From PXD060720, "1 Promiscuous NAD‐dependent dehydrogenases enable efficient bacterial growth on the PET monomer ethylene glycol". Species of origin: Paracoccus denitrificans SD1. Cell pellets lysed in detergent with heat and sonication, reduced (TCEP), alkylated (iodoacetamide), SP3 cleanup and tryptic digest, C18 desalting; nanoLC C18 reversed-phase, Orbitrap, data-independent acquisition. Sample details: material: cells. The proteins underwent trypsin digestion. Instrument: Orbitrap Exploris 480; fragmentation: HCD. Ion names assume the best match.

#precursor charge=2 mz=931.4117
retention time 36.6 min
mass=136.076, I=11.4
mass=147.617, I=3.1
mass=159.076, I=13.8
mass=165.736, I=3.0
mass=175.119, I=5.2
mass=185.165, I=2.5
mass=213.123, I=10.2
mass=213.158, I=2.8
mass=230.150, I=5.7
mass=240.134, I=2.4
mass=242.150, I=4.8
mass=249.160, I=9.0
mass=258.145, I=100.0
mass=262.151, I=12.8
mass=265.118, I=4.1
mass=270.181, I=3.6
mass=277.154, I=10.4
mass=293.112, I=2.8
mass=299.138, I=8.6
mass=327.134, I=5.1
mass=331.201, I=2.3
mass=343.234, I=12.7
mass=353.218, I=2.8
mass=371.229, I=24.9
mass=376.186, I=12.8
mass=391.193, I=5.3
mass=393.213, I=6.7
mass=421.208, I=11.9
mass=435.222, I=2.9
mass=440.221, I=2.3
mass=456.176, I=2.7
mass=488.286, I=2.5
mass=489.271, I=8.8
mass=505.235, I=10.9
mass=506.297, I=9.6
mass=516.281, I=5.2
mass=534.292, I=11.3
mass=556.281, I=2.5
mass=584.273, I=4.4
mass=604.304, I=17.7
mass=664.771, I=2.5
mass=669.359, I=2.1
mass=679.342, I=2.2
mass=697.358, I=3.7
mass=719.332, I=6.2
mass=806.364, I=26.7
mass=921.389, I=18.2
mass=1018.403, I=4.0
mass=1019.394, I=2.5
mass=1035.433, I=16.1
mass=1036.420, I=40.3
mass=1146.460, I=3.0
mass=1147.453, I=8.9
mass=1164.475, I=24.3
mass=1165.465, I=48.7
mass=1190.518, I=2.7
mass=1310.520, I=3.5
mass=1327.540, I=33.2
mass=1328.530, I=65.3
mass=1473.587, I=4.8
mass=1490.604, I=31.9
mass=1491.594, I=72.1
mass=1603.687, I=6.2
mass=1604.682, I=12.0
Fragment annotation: 136.076 = immonium Y | 159.076 = b2 | 175.119 = y1 | 185.165 = internal VI-CO | 213.158 = internal VI | 230.150 = a3 | 240.134 = b3-H2O | 249.160 = internal IY-CO | 258.145 = b3 | 262.151 = y2 | 265.118 = internal YE-CO | 270.181 = internal GVI | 277.154 = internal IY | 293.112 = internal YE | 299.138 = internal YY-CO | 327.134 = internal YY | 343.234 = a4 | 353.218 = b4-H2O | 371.229 = b4 | 391.193 = y3 | 440.221 = internal IYY | 456.176 = internal YYE | 505.235 = y4 | 506.297 = a5 | 516.281 = b5-H2O | 534.292 = b5 | 604.304 = y5 | 669.359 = a6 | 679.342 = b6-H2O | 697.358 = b6 | 719.332 = y6 | 806.364 = y7 | 921.389 = y8 | 1018.403 = y9-NH3 | 1035.433 = y9 | 1146.460 = y10-H2O | 1147.453 = y10-NH3 | 1164.475 = y10 | 1310.520 = y11-NH3 | 1327.540 = y11 | 1473.587 = y12-NH3 | 1490.604 = y12 | 1603.687 = y13 | 1604.682 = y13 13C
Assignment: TGVIYYENDSDVNESR selected as M+1 (low); alternatively TGVIYYEN(+0.98)DSDVNESR (low)
Source protein: Outer membrane porin (Pden_2763, A1B5Q3) | Residues: 76-91